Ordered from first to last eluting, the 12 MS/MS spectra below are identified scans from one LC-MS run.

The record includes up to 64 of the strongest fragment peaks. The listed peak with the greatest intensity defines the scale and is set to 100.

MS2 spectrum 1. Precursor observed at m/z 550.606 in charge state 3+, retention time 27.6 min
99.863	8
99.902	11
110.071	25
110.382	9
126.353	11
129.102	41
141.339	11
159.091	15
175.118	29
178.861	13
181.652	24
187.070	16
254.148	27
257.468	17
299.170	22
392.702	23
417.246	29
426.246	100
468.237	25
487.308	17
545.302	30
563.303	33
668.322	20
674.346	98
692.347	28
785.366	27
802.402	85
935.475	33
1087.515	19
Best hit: KWEDGVGSVEHPGPR (confidence 90%)
PTMs: none; Cleavages seen: 6 of 14; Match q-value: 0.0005; Measured neutral mass: 1648.796 Da
Peak annotations:
- 426.246: y4
- 674.346: y6-H2O
- 563.303: y5
- 935.475: y9
- 175.118: y1
- 692.347: y6
- 468.237: y9^2
- 110.071: H immonium
- 668.322: y13^2
- 1087.515: b10
- 159.091: W immonium

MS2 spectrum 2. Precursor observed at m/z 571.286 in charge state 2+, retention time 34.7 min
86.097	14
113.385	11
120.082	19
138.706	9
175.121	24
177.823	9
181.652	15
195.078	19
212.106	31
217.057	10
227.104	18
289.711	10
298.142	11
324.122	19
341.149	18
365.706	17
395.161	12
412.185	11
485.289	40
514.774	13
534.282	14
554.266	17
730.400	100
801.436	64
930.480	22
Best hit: NPEAPVMLDR (confidence 90%)
PTMs: none; Cleavages seen: 5 of 9; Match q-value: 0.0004; Measured neutral mass: 1140.557 Da
Peak annotations:
- 730.400: y6
- 801.436: y7
- 212.106: b2
- 175.121: y1
- 930.480: y8
- 324.122: b3-NH3
- 195.078: b2-NH3
- 341.149: b3
- 227.104: int PE
- 365.706: y6^2
- 86.097: L/I immonium
- 534.282: y4
- 395.161: b4-NH3
- 412.185: b4
- 298.142: int PEA

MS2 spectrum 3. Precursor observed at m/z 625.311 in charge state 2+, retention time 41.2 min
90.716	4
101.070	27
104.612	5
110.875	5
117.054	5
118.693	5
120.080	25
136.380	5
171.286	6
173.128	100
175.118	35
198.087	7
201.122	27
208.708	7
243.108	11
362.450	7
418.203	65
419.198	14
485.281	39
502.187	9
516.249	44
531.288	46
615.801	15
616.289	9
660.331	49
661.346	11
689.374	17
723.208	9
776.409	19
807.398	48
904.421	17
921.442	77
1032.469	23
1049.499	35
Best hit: SLQNFEIGGER (confidence 99%)
PTMs: none; Cleavages seen: 7 of 10; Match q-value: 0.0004; Measured neutral mass: 1248.607 Da
Peak annotations:
- 173.128: a2
- 921.442: y8
- 418.203: y4
- 660.331: y6
- 807.398: y7
- 531.288: y5
- 516.249: y9-H2O^2
- 175.118: y1
- 1049.499: y9
- 201.122: b2
- 101.070: Q immonium
- 120.080: F immonium
- 1032.469: y9-NH3
- 904.421: y8-NH3
- 243.108: int QN

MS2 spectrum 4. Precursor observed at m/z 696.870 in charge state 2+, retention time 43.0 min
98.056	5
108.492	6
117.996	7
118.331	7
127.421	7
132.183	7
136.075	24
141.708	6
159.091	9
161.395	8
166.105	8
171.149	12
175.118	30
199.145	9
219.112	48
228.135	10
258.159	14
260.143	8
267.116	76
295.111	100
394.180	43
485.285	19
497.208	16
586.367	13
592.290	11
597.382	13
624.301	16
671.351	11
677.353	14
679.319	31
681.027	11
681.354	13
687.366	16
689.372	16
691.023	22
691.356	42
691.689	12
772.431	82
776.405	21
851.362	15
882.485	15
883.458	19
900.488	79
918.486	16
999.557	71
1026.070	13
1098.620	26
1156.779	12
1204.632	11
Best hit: YMVVQGEAGAVIR (confidence 99%)
PTMs: none; Cleavages seen: 6 of 12; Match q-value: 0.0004; Protein's organism: Arabidopsis thaliana; Measured neutral mass: 1391.725 Da
Peak annotations:
- 295.111: b2
- 772.431: y8
- 900.488: y9
- 267.116: a2
- 999.557: y10
- 394.180: b3
- 175.118: y1
- 1098.620: y11
- 136.075: Y immonium
- 883.458: y9-NH3
- 882.485: y9-H2O
- 586.367: y6
- 171.149: int VV-CO
- 228.135: int VQ
- 199.145: int VV

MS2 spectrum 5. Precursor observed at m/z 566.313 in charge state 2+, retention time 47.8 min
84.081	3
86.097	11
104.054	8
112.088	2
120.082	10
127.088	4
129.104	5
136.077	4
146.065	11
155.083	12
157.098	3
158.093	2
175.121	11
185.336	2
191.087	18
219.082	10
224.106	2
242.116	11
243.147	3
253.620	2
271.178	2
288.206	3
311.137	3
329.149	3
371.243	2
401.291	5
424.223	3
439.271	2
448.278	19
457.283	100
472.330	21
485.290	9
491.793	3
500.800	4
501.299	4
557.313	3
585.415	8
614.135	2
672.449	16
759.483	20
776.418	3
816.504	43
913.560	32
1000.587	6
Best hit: MSPGSSIALLR (confidence 99%)
PTMs: none; Cleavages seen: 10 of 10; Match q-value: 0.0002; Measured neutral mass: 1130.611 Da
Peak annotations:
- 457.283: y9^2
- 816.504: y8
- 913.560: y9
- 472.330: y4
- 759.483: y7
- 448.278: y9-H2O^2
- 191.087: a2
- 672.449: y6
- 155.083: int PG
- 175.121: y1
- 86.097: L/I immonium
- 242.116: int SPG
- 219.082: b2
- 104.054: M immonium
- 585.415: y5
- 1000.587: y10
- 401.291: y3
- 501.299: y10^2 isotope
- 127.088: int PG-CO
- 500.800: y10^2
- 329.149: int SPGS
- 288.206: y2
- 491.793: y10-H2O^2
- 557.313: precursor-H2O^2
- 271.178: y2-NH3
- 371.243: y7-H2O^2
- 158.093: y1-NH3
- 224.106: int SPG-H2O
- 112.088: R-NH3 immonium

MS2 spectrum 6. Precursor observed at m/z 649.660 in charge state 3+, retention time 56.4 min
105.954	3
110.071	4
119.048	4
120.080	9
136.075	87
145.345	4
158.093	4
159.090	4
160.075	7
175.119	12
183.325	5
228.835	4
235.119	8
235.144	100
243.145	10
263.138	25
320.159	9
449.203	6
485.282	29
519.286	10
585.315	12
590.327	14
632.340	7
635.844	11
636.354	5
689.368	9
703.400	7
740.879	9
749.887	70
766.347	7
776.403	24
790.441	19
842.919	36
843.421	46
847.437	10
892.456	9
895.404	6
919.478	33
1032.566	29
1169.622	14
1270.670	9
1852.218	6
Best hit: YVGEPMTHLESIASSAVR (confidence 99%)
PTMs: none; Cleavages seen: 13 of 17; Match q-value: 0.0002; Measured neutral mass: 1945.958 Da
Peak annotations:
- 235.144: a2
- 136.075: Y immonium
- 749.887: y14^2
- 843.421: y16^2 isotope
- 842.919: y16^2
- 919.478: y9
- 1032.566: y10
- 263.138: b2
- 790.441: y8
- 1169.622: y11
- 590.327: y6
- 175.119: y1
- 585.315: y11^2
- 635.844: y12^2
- 519.286: y5
- 892.456: y17^2
- 1270.670: y12
- 320.159: b3
- 740.879: y14-H2O^2
- 703.400: y7
- 449.203: b4
- 158.093: y1-NH3
- 110.071: H immonium

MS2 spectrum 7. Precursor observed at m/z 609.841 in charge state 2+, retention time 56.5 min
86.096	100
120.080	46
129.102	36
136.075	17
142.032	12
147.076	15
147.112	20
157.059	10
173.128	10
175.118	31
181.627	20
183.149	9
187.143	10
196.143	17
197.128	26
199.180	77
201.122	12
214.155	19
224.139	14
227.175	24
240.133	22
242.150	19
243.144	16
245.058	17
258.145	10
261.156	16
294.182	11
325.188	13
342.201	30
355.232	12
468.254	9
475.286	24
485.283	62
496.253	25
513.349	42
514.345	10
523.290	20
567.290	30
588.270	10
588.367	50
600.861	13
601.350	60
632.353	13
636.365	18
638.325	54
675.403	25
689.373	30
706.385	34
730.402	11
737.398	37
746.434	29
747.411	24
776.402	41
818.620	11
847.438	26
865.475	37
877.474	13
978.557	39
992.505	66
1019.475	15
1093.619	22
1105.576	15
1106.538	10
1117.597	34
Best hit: ILDMASITLNK (confidence 99%)
PTMs: none; Cleavages seen: 9 of 10; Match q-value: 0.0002; Measured neutral mass: 1217.667 Da
Peak annotations:
- 86.096: L/I immonium
- 199.180: a2
- 992.505: y9
- 588.367: y5
- 129.102: y1-H2O
- 342.201: b3
- 746.434: y7
- 675.403: y6
- 227.175: b2
- 475.286: y4
- 147.112: y1
- 243.144: y2-H2O
- 261.156: y2
- 1105.576: y10
- 877.474: y8
Further peaks fit a co-eluting peptide: GTVLDVKPSPVVAAFSSR/3 at m/z 610.68, with y1 175.118, b3 258.145, y6 638.325, b11 1093.619, y11 1117.597

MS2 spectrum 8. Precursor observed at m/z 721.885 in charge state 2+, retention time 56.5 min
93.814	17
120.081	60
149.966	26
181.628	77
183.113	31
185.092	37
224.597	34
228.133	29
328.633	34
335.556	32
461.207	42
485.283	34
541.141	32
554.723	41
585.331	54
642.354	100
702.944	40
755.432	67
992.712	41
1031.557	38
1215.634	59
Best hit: LNPSFEIGPDVVR (confidence 90%)
PTMs: none; Cleavages seen: 5 of 12; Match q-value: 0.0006; Measured neutral mass: 1441.755 Da
Peak annotations:
- 642.354: y6
- 755.432: y7
- 120.081: F immonium
- 1215.634: y11
- 585.331: y5
- 1031.557: y9
- 185.092: int PS
- 228.133: b2

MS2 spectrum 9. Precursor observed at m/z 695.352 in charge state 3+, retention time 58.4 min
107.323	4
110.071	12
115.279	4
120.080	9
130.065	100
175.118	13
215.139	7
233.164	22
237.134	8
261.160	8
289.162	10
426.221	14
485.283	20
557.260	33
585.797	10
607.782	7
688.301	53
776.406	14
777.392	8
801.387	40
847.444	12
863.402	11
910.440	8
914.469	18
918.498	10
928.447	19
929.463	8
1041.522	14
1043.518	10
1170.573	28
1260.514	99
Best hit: FIVHNTSELELLMMHNR (confidence 99%)
PTMs: none; Cleavages seen: 10 of 16; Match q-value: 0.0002; Protein's organism: Arabidopsis thaliana; Measured neutral mass: 2083.034 Da
Peak annotations:
- 688.301: y5
- 801.387: y6
- 557.260: y4
- 1170.573: b10
- 233.164: a2
- 928.447: b8
- 914.469: y7
- 426.221: y3
- 1041.522: b9
- 175.118: y1
- 110.071: H immonium
- 1043.518: y8
- 585.797: b10^2
- 289.162: y2
- 120.080: F immonium
- 261.160: b2
- 237.134: int VH
- 910.440: b8-H2O

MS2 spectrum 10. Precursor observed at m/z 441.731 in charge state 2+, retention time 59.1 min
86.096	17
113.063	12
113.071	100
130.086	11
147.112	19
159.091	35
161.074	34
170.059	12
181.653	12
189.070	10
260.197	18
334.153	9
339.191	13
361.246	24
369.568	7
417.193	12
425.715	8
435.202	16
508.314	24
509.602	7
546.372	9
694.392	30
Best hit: GMWFTLK (confidence 99%)
PTMs: none; Cleavages seen: 5 of 6; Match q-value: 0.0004; Measured neutral mass: 881.447 Da
Peak annotations:
- 159.091: W immonium
- 161.074: a2
- 694.392: y5
- 361.246: y3
- 508.314: y4
- 147.112: y1
- 260.197: y2
- 86.096: L/I immonium
- 435.202: int WFT
- 339.191: y5-NH3^2
- 417.193: int WFT-H2O
- 130.086: y1-NH3
- 189.070: b2
- 334.153: int WF

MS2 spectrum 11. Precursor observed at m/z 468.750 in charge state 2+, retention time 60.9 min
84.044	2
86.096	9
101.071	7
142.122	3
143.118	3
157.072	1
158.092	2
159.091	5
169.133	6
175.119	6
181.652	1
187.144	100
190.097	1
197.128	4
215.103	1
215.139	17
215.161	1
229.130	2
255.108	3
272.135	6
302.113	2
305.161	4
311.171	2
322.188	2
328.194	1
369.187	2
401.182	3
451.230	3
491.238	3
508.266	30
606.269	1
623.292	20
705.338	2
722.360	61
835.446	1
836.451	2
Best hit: TIVDWFR (confidence 99%)
PTMs: none; Cleavages seen: 6 of 6; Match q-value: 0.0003; Measured neutral mass: 935.485 Da
Peak annotations:
- 187.144: a2
- 722.360: y5
- 508.266: y3
- 623.292: y4
- 215.139: b2
- 86.096: L/I immonium
- 175.119: y1
- 159.091: W immonium
- 197.128: b2-H2O
- 305.161: y2-NH3
- 491.238: y3-NH3
- 401.182: int VDW
- 158.092: y1-NH3
- 322.188: y2
- 302.113: int DW
- 836.451: y6 isotope
- 705.338: y5-NH3
- 835.446: y6
- 215.103: int VD
- 606.269: y4-NH3

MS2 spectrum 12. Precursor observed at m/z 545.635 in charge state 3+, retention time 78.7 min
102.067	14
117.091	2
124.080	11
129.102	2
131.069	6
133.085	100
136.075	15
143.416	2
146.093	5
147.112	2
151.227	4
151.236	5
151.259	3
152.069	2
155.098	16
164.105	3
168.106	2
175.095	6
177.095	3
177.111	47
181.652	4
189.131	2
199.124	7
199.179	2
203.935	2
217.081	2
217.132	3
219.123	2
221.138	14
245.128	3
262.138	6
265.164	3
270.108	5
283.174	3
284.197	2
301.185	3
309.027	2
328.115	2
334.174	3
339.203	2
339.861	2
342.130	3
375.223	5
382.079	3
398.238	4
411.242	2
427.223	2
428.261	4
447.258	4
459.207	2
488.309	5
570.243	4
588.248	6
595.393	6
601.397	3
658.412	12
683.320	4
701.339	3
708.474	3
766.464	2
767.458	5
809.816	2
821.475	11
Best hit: LEDTELIYGILIDK (confidence 99%)
PTMs: none; Cleavages seen: 10 of 13; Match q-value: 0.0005; Measured neutral mass: 1633.883 Da
Peak annotations:
- 136.075: Y immonium
- 658.412: y6
- 821.475: y7
- 262.138: y2
- 588.248: b5
- 488.309: y4
- 375.223: y3
- 570.243: b5-H2O
- 683.320: b6-H2O
- 601.397: y5
- 701.339: b6
- 147.112: y1
- 411.242: y7^2
- 129.102: y1-H2O
- 459.207: b4

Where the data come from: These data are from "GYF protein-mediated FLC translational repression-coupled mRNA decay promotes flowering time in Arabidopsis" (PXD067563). In terms of species, the sample is from Arabidopsis thaliana. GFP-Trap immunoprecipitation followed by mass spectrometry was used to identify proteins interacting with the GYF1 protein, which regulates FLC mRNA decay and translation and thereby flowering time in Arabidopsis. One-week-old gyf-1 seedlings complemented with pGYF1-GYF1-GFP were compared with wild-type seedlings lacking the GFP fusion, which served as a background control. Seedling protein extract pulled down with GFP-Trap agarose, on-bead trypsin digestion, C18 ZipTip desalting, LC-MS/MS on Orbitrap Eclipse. Conditions of this sample: material: seedlings; time: 1 week old; genotype: wild type; treatment: GFP-Trap pull-down; extract: GFP-Trap immunoprecipitate, on-bead digest. Proteolytic enzyme: trypsin. Mass spectrometer Orbitrap Eclipse, fragmentation HCD.